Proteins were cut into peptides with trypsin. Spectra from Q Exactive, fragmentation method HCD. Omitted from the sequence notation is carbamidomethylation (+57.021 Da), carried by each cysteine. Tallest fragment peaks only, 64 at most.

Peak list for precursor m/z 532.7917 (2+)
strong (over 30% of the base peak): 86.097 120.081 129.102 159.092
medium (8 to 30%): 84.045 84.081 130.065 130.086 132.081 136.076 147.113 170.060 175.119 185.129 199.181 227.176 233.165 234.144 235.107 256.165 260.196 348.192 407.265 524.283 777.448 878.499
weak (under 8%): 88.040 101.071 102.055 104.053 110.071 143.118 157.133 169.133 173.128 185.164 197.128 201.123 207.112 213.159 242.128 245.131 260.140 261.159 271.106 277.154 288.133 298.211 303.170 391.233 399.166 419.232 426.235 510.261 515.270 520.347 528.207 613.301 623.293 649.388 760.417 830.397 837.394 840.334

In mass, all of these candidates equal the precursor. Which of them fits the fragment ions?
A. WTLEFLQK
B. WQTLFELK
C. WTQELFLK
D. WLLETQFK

WTQELFLK (C).

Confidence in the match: firm, 99%
Marked peaks: 84.045 [imm. E-H2O]; 84.081 [imm. K-NH3]; 86.097 [imm. L/I]; 101.071 [imm. Q]; 102.055 [imm. E]; 120.081 [imm. F]; 129.102 [y(1)-H2O]; 130.086 [y(1)-NH3]; 147.113 [y(1)]; 159.092 [imm. W]; 233.165 [int LF-CO]; 260.140 [a(2)]; 260.196 [y(2)]; 261.159 [int LF]; 288.133 [b(2)]; 399.166 [b(3)-NH3]; 407.265 [y(3)]; 520.347 [y(4)]; 524.283 [precursor-NH3^2]; 528.207 [b(4)-NH3]; 649.388 [y(5)]; 760.417 [y(6)-NH3]; 777.448 [y(6)]; 878.499 [y(7)]